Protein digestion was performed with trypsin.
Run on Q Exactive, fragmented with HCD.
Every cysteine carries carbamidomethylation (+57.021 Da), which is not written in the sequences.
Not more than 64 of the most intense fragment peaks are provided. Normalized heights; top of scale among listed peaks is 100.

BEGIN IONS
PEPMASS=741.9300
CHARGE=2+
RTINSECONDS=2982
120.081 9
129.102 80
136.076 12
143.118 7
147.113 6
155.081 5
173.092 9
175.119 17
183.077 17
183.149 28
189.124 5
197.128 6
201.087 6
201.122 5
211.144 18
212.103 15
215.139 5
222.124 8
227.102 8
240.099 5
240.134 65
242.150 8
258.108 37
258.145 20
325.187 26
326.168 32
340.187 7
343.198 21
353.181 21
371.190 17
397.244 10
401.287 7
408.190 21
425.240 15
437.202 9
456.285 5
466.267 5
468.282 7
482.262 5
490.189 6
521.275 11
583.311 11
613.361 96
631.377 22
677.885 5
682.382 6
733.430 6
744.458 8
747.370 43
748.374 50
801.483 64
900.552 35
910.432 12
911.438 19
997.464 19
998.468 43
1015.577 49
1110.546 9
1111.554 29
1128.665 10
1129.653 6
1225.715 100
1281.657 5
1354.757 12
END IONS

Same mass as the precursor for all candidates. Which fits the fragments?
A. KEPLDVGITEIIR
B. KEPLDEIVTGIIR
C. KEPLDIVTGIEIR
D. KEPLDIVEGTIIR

Final answer: A, KEPLDVGITEIIR. In terms of matched b and y ions, the counts are 16 for A, 12 for B, 11 for C and 12 for D.

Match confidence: 0.99
Peak assignments: y11 = 1225.715, y11^2 = 613.361, b2-18 = 240.134, y7 = 801.483, y9 = 1015.577, y8 = 900.552, internal PLD = 326.168, internal PL-28 = 183.149, y5 = 631.377, b2 = 258.145, internal PL = 211.144, y1 = 175.119, internal PLDV = 425.240, y12 = 1354.757, b5 = 583.311, y10 = 1128.665, internal EP = 227.102, y6 = 744.458, y3 = 401.287, internal EPL = 340.187, b4 = 468.282, internal IT-18 = 197.128, b6 = 682.382, internal PLDVG = 482.262, y12^2 = 677.885, internal IT = 215.139
Probable second peptide in the scan: EAGLLSYPEICTK (2+), giving y1 = 147.113, b2 = 201.087, b3 = 258.108, b4 = 371.190, y3 = 408.190, y4 = 521.275, y6 = 747.370, y7 = 910.432, y8 = 997.464, y9 = 1110.546